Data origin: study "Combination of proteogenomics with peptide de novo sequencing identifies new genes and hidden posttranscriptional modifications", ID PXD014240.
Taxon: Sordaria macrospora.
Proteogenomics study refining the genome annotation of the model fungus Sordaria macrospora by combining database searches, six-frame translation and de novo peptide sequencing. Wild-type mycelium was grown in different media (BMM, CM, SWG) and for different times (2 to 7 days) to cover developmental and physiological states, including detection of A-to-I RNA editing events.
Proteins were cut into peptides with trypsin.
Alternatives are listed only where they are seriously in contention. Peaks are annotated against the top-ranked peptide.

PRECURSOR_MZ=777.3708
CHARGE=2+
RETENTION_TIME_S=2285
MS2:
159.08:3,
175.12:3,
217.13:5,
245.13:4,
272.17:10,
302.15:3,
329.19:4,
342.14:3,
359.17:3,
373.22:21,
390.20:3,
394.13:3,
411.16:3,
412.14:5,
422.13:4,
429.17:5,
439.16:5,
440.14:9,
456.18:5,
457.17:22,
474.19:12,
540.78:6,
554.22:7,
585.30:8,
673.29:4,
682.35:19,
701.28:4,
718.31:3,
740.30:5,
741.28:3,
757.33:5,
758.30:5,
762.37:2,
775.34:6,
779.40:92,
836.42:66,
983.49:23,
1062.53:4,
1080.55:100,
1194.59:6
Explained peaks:
- 1080.55: y10
- 779.40: y7
- 836.42: y8
- 983.49: y9
- 457.17: b5-NH3
- 373.22: y3
- 682.35: y6
- 474.19: b5
- 272.17: y2
- 585.30: y5
- 554.22: b6-NH3
- 1194.59: y11
- 775.34: b8
- 540.78: y10^2
- 217.13: int. PF-CO
- 757.33: b8-H2O
- 456.18: b5-H2O
- 758.30: b8-NH3
- 1062.53: y10-H2O
- 701.28: b7-NH3
- 245.13: int. PF
- 342.14: b4-H2O
- 302.15: int. PFG
- 390.20: y7^2
- 718.31: b7
- 159.08: b2
- 175.12: y1
- 762.37: y7-NH3
Best match: TGSNNPFGPPPDTPR (confidence 99%)
Mods: none
Precursor error: +0.0 ppm
Intensity explained: 89%
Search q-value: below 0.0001
Measured neutral mass: 1552.727 Da
Order not shown by the fragments: T1-G2, S3-N4, P11-D12